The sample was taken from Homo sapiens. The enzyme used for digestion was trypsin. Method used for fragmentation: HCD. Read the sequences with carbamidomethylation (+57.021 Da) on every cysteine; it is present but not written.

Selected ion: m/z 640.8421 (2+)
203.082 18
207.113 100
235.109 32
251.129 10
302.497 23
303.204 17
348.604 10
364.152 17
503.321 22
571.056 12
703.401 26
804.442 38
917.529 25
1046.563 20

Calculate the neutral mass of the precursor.
1279.670 Da, obtained as 2 × (m/z − 1.00728).

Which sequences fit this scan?
SFELTAESIGVK
P(correct): 0.99

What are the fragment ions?
303.204 → y3 +GVK
503.321 → y5 +SI
703.401 → y7 +AE
804.442 → y8 +T
917.529 → y9 +L
1046.563 → y10 +E
235.109 → b2 +SF
364.152 → b3 +E
207.113 → a2

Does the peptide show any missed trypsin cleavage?
Zero missed sites.

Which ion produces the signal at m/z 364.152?
m/z 364.152 corresponds to b3, i.e. the first 3 residues (SFE), charge 1+.